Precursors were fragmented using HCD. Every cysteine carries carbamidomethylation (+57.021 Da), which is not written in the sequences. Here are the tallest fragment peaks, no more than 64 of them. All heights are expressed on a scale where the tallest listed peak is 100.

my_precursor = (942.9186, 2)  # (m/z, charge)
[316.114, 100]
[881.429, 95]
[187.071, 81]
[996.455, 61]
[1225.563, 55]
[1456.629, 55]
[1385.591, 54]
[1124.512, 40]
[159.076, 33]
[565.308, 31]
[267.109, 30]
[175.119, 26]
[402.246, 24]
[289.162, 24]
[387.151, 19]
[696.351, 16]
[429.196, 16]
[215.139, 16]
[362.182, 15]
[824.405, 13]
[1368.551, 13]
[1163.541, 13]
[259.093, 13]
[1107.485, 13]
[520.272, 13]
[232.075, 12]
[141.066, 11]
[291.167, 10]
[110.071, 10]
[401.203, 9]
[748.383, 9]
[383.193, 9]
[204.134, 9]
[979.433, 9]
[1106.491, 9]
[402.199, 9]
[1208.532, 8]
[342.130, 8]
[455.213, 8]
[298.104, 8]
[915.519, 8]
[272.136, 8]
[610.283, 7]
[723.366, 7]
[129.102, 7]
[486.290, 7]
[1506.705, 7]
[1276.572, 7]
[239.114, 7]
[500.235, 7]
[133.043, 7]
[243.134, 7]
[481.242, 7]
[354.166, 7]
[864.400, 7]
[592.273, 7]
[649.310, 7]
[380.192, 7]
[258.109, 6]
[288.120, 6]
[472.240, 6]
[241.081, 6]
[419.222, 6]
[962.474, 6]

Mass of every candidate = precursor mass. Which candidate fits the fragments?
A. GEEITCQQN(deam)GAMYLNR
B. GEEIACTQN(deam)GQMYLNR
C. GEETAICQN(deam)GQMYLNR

B; GEEIACTQN(deam)GQMYLNR. Matched ions (b and y): 10 for A, 16 for B and 11 for C.

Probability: 0.99
Annotation:
- imm. C(cam), 133.043
- a2, 159.076
- y1, 175.119
- b2, 187.071
- internal EI-28, 215.139
- internal AC, 232.075
- internal EE-18, 241.081
- internal EI, 243.134
- internal EE, 259.093
- y2-17, 272.136
- a3, 288.120
- y2, 289.162
- b3-18, 298.104
- b3, 316.114
- a4, 401.203
- y3, 402.246
- b4, 429.196
- a5, 472.240
- b5, 500.235
- y4, 565.308
- y5, 696.351
- y6, 824.405
- y7-17, 864.400
- y7, 881.429
- y8-17, 979.433
- y8, 996.455
- y9-17, 1107.485
- y9, 1124.512
- y10-17, 1208.532
- y10, 1225.563
- y11, 1385.591
- y12, 1456.629